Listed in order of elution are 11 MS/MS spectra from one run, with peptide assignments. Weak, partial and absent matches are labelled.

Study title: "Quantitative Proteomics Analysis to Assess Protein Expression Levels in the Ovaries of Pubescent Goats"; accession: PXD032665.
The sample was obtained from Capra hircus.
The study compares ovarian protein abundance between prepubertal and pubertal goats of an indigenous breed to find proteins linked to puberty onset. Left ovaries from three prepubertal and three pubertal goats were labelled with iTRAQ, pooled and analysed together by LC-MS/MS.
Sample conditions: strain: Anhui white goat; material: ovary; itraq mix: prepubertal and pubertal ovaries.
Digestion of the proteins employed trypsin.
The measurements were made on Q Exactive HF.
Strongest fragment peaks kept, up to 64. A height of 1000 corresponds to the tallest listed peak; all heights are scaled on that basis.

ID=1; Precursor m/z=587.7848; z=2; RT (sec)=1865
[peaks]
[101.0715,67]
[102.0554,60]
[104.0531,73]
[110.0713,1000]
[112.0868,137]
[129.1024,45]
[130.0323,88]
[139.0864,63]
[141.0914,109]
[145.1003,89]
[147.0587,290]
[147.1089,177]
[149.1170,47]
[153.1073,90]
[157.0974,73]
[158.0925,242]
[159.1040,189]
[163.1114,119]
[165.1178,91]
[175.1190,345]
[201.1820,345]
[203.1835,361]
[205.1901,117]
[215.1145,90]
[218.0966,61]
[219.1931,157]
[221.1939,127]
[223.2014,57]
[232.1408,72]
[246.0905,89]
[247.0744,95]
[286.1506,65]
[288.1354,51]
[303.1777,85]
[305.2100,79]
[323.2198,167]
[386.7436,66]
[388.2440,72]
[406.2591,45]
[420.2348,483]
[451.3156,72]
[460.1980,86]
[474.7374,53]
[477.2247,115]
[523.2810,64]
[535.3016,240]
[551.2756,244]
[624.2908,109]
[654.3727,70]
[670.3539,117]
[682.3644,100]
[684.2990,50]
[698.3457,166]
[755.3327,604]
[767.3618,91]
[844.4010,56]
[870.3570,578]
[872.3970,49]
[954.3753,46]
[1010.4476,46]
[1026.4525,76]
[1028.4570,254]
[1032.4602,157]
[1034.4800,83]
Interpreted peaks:
m/z 175.1190: y1
m/z 232.1408: y2
m/z 303.1777: y3
m/z 477.2247: y4
m/z 624.2908: y5
m/z 755.3327: y6
m/z 420.2348: b1
m/z 551.2756: b2
m/z 698.3457: b3
m/z 872.3970: b4
m/z 158.0925: y1-NH3
m/z 215.1145: y2-NH3
m/z 286.1506: y3-NH3
m/z 460.1980: y4-NH3
m/z 523.2810: a2
m/z 670.3539: a3
m/z 844.4010: a4
m/z 104.0531: immonium M
m/z 112.0868: immonium R-NH3
m/z 305.2100: cleaved tag
Ranked matches:
#1 [iTRAQ8plex]-DMFC[Propionamide]AGR [90%]
Calculated monoisotopic mass: 1173.5578 Da
Share of listed intensity explained: 34%
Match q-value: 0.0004
Protein's organism: Capra hircus
Residues whose order the peaks leave open: none

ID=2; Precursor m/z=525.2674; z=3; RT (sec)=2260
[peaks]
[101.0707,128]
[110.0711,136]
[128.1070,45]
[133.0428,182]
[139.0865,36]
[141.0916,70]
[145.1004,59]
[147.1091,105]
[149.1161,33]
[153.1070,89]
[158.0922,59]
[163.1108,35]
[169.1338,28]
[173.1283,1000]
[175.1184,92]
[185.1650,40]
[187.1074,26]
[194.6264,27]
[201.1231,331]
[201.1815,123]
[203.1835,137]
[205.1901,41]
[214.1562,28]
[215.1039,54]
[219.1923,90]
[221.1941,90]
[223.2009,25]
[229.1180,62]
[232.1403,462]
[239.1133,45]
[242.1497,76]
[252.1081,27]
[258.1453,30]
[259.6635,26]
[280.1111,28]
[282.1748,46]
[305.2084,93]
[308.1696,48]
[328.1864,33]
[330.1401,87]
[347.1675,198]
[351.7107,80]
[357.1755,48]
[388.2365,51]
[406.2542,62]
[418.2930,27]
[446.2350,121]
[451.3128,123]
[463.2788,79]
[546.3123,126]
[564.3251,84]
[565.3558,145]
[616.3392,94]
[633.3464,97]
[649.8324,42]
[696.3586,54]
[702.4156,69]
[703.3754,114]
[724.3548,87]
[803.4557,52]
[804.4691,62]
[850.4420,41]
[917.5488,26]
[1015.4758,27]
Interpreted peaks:
m/z 175.1184: y1
m/z 232.1403: y2
m/z 347.1675: y3
m/z 446.2350: y4
m/z 616.3392: y6
m/z 703.3754: y7
m/z 850.4420: y8
m/z 406.2542: b1
m/z 463.2788: b2
m/z 564.3251: b3
m/z 724.3548: b4
m/z 1015.4758: b7
m/z 158.0922: y1-NH3
m/z 330.1401: y3-NH3
m/z 546.3123: b3-H2O
m/z 696.3586: a4
m/z 258.1453: SGL internal
m/z 328.1864: LVN[Deamidated] internal
m/z 133.0428: immonium C(cam)
Ranked matches:
#1 [iTRAQ8plex]-TGTC[Carbamidomethyl]FSGLVN[Deamidated]GR [99%]
Calculated monoisotopic mass: 1572.7873 Da
Share of listed intensity explained: 33%
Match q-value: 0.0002
Residues whose order the peaks leave open: none

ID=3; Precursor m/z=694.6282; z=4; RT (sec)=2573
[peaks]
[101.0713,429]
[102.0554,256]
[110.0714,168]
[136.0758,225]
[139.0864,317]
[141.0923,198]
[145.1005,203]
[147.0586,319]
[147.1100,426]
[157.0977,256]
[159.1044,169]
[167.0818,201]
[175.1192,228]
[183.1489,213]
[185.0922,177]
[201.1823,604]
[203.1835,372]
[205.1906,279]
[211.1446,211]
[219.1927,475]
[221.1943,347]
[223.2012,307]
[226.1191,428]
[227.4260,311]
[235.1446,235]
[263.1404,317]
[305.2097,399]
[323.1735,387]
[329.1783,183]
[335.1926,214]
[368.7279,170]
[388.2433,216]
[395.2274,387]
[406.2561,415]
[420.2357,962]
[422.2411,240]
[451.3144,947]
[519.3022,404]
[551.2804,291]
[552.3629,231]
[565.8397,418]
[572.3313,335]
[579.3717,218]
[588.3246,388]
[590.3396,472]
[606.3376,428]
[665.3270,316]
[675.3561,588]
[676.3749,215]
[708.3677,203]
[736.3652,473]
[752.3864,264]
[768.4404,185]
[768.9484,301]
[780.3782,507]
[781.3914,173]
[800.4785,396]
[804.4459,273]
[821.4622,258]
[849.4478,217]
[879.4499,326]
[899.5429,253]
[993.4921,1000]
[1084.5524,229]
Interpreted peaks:
m/z 451.3144: y1
m/z 552.3629: y2
m/z 368.7279: y4++
m/z 565.8397: y8++
m/z 406.2561: b1
m/z 590.3396: b3
m/z 800.4785: b5
m/z 899.5429: b6
m/z 572.3313: b3-H2O
m/z 102.0554: immonium E
m/z 305.2097: cleaved tag
Ranked matches:
#1 [iTRAQ8plex]-TPSPLVSEGTEVGSPPLSPSTK[iTRAQ8plex] [90%]
Calculated monoisotopic mass: 2774.5163 Da
Share of listed intensity explained: 20%
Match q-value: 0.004
Residues whose order the peaks leave open: P2-S3, P4-L5, S7-S14, P15-S18, P19-S20

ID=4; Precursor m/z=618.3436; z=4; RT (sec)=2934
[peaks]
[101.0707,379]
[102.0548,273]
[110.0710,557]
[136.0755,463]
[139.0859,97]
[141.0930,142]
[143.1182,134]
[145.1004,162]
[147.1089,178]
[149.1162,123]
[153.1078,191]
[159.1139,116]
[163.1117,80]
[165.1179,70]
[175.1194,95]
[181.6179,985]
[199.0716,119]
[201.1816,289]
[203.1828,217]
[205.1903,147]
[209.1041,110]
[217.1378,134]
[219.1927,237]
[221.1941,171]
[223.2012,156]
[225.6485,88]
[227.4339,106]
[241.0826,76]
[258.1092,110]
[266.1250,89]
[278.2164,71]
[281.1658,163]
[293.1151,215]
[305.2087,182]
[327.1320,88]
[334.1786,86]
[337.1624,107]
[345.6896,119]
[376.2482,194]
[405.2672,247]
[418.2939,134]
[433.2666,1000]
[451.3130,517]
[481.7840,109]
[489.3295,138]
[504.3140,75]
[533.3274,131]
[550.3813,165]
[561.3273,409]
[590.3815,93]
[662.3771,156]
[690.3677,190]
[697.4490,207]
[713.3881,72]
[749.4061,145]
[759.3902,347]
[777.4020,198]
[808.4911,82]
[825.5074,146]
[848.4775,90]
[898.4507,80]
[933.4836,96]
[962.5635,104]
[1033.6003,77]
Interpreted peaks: nothing assigned
Ranked matches: unidentified

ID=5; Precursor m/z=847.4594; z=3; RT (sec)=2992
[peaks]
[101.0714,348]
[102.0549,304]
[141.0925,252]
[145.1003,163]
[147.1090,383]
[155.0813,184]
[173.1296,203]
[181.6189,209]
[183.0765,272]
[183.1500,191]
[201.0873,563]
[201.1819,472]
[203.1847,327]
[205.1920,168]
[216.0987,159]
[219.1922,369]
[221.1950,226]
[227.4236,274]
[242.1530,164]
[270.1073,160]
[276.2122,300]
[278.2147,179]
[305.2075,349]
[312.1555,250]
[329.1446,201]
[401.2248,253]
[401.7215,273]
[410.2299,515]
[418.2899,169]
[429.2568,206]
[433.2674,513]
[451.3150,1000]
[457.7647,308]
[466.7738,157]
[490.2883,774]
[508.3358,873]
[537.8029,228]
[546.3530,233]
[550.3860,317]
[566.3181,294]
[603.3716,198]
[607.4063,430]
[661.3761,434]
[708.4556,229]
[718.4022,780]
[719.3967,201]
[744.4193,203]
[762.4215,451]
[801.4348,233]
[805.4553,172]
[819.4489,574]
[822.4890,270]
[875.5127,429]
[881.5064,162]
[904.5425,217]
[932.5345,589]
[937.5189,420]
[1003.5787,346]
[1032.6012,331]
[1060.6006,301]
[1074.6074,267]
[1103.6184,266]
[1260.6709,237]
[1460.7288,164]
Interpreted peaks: nothing assigned
Ranked matches: unassigned

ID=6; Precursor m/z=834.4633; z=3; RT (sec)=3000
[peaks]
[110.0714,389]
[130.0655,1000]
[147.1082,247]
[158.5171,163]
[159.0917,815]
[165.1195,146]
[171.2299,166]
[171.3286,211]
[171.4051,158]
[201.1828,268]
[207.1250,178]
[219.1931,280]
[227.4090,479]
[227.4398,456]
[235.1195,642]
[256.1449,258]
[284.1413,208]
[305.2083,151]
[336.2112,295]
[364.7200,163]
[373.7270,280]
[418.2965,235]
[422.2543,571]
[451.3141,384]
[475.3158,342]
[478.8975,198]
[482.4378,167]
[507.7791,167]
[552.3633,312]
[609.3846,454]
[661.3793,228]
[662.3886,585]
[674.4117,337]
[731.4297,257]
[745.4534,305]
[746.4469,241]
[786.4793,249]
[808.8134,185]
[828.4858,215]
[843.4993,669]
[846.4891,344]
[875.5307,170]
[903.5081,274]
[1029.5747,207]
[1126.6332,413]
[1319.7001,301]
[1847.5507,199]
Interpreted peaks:
m/z 451.3141: y1
m/z 552.3633: y2
m/z 746.4469: y3
m/z 373.7270: y3++
m/z 843.4993: y4
m/z 422.2543: y4++
m/z 1029.5747: y5
m/z 1126.6332: y6
m/z 418.2965: b1
m/z 475.3158: b2
m/z 674.4117: b4
m/z 745.4534: b5
m/z 846.4891: b6
m/z 364.7200: y3-H2O++
m/z 828.4858: b6-H2O
m/z 256.1449: PW-CO internal
m/z 284.1413: PW internal
m/z 110.0714: immonium H
m/z 159.0917: immonium W
Ranked matches:
#1 [iTRAQ8plex]-LGAQATWTELPWPH[Carbamidomethyl]TK[iTRAQ8plex] [70%]

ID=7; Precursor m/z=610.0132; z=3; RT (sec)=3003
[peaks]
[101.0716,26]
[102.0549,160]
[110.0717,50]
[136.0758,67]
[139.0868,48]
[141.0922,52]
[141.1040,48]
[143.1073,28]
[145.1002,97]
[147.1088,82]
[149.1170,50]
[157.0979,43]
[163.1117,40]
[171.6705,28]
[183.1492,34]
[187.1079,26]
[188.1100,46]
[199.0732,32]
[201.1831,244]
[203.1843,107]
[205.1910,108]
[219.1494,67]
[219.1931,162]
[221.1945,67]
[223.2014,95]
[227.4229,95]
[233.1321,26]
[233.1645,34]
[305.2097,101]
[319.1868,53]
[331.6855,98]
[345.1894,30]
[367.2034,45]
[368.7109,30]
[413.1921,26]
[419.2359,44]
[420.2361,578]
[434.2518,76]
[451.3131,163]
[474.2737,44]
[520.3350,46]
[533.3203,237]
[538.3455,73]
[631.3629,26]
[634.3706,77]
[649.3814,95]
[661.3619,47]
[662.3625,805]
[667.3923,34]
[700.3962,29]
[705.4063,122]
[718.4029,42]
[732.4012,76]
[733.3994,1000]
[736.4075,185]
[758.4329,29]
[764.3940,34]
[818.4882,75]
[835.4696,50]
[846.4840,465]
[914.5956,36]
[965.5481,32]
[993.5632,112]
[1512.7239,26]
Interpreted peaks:
m/z 451.3131: y1
m/z 538.3455: y2
m/z 667.3923: y3
m/z 736.4075: y4
m/z 368.7109: y4++
m/z 835.4696: y5
m/z 420.2361: b1
m/z 533.3203: b2
m/z 662.3625: b3
m/z 733.3994: b4
m/z 846.4840: b5
m/z 993.5632: b6
m/z 520.3350: y2-H2O
m/z 649.3814: y3-H2O
m/z 718.4029: y4-H2O
m/z 634.3706: a3
m/z 705.4063: a4
m/z 818.4882: a5
m/z 102.0549: immonium E
m/z 305.2097: cleaved tag
Ranked matches:
#1 [iTRAQ8plex]-DIEALFVS[Dehydrated]ESK[iTRAQ8plex] [50%]
#2 [iTRAQ8plex]-DIEALFVSE[Dehydrated]SK[iTRAQ8plex] [25%]
#3 [iTRAQ8plex]-DIEALFVSES[Dehydrated]K[iTRAQ8plex] [10%]

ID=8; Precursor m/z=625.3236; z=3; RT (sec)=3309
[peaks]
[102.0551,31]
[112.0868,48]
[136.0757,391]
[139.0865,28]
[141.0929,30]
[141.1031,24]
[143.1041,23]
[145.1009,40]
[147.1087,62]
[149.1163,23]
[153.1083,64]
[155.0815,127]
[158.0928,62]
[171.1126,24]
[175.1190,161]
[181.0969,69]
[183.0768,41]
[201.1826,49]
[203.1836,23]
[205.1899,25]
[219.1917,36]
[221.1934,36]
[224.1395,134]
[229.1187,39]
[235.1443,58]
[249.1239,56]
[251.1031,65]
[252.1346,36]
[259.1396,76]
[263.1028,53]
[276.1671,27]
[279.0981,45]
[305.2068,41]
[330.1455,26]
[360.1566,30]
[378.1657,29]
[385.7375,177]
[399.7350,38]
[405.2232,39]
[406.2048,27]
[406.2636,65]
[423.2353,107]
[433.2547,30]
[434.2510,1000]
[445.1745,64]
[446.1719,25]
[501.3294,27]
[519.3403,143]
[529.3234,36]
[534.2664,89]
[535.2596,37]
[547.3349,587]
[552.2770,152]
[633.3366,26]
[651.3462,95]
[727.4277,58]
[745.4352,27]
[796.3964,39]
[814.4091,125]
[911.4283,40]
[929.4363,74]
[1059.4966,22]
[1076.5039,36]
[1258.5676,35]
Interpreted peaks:
m/z 175.1190: y1
m/z 276.1671: y2
m/z 423.2353: y3
m/z 552.2770: y4
m/z 651.3462: y5
m/z 814.4091: y6
m/z 929.4363: y7
m/z 1076.5039: y8
m/z 434.2510: b1
m/z 547.3349: b2
m/z 727.4277: b4
m/z 158.0928: y1-NH3
m/z 259.1396: y2-NH3
m/z 405.2232: y3-H2O
m/z 406.2048: y3-NH3
m/z 534.2664: y4-H2O
m/z 633.3366: y5-H2O
m/z 796.3964: y6-H2O
m/z 911.4283: y7-H2O
m/z 529.3234: b2-H2O
m/z 406.2636: a1
m/z 519.3403: a2
m/z 155.0815: T[Dehydrated]A internal
m/z 181.0969: PT[Dehydrated] internal
m/z 229.1187: VE internal
m/z 249.1239: FT internal
m/z 251.1031: DY-CO internal
m/z 252.1346: PT[Dehydrated]A internal
m/z 263.1028: FD internal
m/z 279.0981: DY internal
m/z 378.1657: DYV internal
m/z 102.0551: immonium E
m/z 112.0868: immonium R-NH3
m/z 136.0757: immonium Y
Ranked matches:
#1 [iTRAQ8plex]-ELPT[Dehydrated]AFDYVEFTR [75%]

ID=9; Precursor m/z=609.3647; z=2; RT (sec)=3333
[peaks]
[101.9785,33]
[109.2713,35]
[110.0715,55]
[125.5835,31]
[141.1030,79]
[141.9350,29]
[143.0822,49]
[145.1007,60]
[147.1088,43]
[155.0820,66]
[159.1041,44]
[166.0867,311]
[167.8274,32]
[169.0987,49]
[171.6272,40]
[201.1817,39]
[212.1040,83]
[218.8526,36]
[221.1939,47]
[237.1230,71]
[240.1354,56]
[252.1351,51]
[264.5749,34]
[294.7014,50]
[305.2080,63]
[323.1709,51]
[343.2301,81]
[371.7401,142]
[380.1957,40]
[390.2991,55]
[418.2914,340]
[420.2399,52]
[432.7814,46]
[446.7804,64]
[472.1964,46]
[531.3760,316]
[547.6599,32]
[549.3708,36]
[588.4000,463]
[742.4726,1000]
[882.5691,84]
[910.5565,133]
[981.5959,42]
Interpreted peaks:
m/z 166.0867: y1
m/z 237.1230: y2
m/z 418.2914: b1
m/z 531.3760: b2
m/z 588.4000: b3
m/z 742.4726: b5
m/z 910.5565: b7
m/z 981.5959: b8
m/z 390.2991: a1
m/z 882.5691: a7
m/z 143.0822: AA internal
m/z 155.0820: GP internal
m/z 252.1351: PGP internal
m/z 323.1709: PGPA internal
m/z 305.2080: cleaved tag
Ranked matches:
#1 [iTRAQ8plex]-LLGPGPAAAF [99%]
Calculated monoisotopic mass: 1216.7123 Da
Share of listed intensity explained: 69%
Residues whose order the peaks leave open: P4-G5, P6-A7

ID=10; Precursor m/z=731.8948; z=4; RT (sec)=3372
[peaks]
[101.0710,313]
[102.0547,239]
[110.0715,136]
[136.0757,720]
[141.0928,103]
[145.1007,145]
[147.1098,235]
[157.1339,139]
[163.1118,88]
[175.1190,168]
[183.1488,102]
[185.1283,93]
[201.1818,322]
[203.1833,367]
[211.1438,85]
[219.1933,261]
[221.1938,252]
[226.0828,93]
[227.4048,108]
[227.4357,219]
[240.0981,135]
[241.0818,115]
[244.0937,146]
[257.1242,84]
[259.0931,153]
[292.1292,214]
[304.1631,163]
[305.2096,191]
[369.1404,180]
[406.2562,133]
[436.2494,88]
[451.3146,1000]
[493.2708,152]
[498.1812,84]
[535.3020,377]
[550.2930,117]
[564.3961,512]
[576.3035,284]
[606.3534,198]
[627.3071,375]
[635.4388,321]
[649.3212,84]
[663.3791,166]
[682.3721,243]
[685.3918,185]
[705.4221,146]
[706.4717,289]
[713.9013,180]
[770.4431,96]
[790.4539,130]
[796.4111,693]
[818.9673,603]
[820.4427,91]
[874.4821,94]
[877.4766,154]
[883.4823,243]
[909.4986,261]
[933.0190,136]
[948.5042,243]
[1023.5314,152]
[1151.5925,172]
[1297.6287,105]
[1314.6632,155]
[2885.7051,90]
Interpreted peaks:
m/z 451.3146: y1
m/z 564.3961: y2
m/z 635.4388: y3
m/z 706.4717: y4
m/z 406.2562: b1
m/z 535.3020: b2
m/z 682.3721: b3
m/z 796.4111: b4
m/z 909.4986: b5
m/z 1023.5314: b6
m/z 1151.5925: b7
m/z 1314.6632: b8
m/z 1297.6287: b8-NH3
m/z 101.0710: immonium Q
m/z 102.0547: immonium E
m/z 136.0757: immonium Y
m/z 305.2096: cleaved tag
Ranked matches:
#1 [iTRAQ8plex]-TEFNLNQYYQQEELLAAIK[iTRAQ8plex] via the M+1 peak [95%]
Calculated monoisotopic mass: 2922.5588 Da
Share of listed intensity explained: 42%
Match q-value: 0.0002
Protein's organism: Capra hircus
Residues whose order the peaks leave open: Y9-L15

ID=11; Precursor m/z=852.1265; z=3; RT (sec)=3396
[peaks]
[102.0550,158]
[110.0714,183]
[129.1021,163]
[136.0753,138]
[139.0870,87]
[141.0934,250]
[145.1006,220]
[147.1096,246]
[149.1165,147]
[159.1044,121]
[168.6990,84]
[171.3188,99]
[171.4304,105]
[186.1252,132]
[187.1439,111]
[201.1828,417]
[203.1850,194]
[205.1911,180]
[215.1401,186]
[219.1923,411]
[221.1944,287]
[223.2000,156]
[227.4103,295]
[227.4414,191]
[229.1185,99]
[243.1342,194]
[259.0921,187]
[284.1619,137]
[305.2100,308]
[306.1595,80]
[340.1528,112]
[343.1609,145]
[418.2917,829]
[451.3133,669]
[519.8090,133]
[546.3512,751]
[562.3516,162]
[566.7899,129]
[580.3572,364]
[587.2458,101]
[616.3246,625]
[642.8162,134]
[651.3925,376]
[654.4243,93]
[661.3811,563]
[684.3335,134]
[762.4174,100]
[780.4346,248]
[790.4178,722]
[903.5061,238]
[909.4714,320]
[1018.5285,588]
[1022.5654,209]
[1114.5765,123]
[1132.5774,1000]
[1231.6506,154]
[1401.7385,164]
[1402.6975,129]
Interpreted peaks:
m/z 451.3133: y1
m/z 580.3572: y2
m/z 651.3925: y3
m/z 780.4346: y4
m/z 909.4714: y5
m/z 1022.5654: y6
m/z 418.2917: b1
m/z 546.3512: b2
m/z 661.3811: b3
m/z 790.4178: b4
m/z 903.5061: b5
m/z 1018.5285: b6
m/z 1132.5774: b7
m/z 1231.6506: b8
m/z 562.3516: y2-H2O
m/z 762.4174: y4-H2O
m/z 1114.5765: b7-H2O
m/z 1401.7385: b10-H2O
m/z 1402.6975: b10-NH3
m/z 229.1185: LD internal
m/z 243.1342: EL internal
m/z 259.0921: EE internal
m/z 343.1609: LDN internal
m/z 102.0550: immonium E
m/z 305.2100: cleaved tag
Ranked matches:
#1 [iTRAQ8plex]-LQN[Deamidated]ELDNVSTLLEEAEK[iTRAQ8plex] [99%]
Calculated monoisotopic mass: 2553.3635 Da
Share of listed intensity explained: 59%
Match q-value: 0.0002
Residues whose order the peaks leave open: S9-L11